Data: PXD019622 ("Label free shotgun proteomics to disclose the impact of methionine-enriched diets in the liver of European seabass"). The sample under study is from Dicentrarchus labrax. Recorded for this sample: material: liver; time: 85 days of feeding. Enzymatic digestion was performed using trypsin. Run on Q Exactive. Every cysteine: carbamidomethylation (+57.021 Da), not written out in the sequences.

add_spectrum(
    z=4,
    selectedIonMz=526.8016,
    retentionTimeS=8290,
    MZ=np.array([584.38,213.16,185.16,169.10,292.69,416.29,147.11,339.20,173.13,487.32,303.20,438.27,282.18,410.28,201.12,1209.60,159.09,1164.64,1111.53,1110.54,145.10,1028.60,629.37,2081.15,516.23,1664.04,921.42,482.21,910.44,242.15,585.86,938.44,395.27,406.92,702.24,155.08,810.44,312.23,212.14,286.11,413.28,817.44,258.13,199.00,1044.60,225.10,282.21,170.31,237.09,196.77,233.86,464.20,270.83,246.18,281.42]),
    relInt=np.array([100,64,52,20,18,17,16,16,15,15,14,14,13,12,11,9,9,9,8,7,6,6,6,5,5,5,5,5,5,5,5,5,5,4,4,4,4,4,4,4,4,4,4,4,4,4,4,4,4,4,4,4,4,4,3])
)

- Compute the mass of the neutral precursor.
  Computed: 2103.177 Da. Method: (m/z − 1.00728) × 4.

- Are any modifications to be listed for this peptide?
  No modification to report.

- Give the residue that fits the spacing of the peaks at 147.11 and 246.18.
  Observed 99.07, residue mass 99.07, matched to valine (V).

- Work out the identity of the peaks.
    147.11 y1
  159.09 immonium W
  169.10 int. PA
  173.13 int. VT-CO
  185.16 a2
  201.12 int. VT
  213.16 b2
  225.10 int. HS
  242.15 int. ALG
  246.18 y2
  282.18 int. PAL
  292.69 y6²⁺
  303.20 y3
  312.23 b3
  339.20 int. AVPA
  395.27 b4-H2O
  413.28 b4
  416.29 y4
  438.27 int. PALGV
  482.21 int. HSWA
  487.32 y5
  584.38 y6
  1164.64 b11

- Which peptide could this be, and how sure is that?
  VLVTAEDVLHSWAVPALGVK
Confidence in the match: confident, 99%

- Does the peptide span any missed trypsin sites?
  No missed sites.

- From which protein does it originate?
  Cytochrome c oxidase subunit 2 (COX2, A0A0A7BWW5), residues 152 to 171; it is shared, with other genes numbering 1.

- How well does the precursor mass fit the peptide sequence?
  We calculate m/z 526.8005, so the error is +2.1 ppm.

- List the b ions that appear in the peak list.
  b2, b3, b4 and b11.